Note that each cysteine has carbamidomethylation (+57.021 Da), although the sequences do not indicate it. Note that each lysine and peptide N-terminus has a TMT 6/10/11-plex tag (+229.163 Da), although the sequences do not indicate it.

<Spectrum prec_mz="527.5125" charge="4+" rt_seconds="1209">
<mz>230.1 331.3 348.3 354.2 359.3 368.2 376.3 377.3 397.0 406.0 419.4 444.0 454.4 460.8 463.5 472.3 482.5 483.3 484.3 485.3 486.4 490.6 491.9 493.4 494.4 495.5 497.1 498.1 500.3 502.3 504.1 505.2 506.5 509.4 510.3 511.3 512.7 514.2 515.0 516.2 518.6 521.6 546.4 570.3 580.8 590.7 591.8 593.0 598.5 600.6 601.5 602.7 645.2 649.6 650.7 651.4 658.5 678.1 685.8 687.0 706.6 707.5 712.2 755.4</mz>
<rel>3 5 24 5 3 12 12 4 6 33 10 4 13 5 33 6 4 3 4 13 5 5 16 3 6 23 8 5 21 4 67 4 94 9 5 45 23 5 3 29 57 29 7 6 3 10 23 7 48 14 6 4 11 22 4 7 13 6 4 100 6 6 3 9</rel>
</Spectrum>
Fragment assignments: y(3)^2 +KYR 348.3; y(4)^2 +D 406.0; y(5)^2 +D 463.5; y(7)^2 +CD 600.6; y(8)^2 +D 658.5; y(9)^2 +G 687.0; y(10)^2 +H 755.4; y(10)^3 504.1; b(1) +T 331.3; b(3) +PG 485.3; b(4) +L 598.5; b(5)^2 +H 368.2; b(7)^2 +GD 454.4; b(12)^3 590.7; b(13)^3 +Y 645.2; b(9)^2 or y(7)-18^2 591.8; b(10)^2 or y(8)-18^2 649.6; b(3)+i 486.4
Possible identities:
1. TPGLHGDCDDDKYR (99%)
Modified residues: only the fixed ones; Molecular formula: C83[13C]8H141N23[15N]2O30S; Calculated mass: 2106.0206 Da; Bonds covered: 11 of 13; Taxon: Homo sapiens; Neutral mass: 2106.021 Da

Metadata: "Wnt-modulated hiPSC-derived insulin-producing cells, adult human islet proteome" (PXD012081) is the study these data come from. The sample material stems from Homo sapiens. Recorded for this sample: run type: fraction series; material: hiPSC-derived pancreatic endocrine cells and adult pancreatic islets (mixed in TMT pool); extract: basic pH reversed-phase peptide fraction. The protease here was trypsin. Fragmentation was carried out by CID, with Orbitrap Fusion as the instrument. Fragment m/z values are accurate only to about 0.5.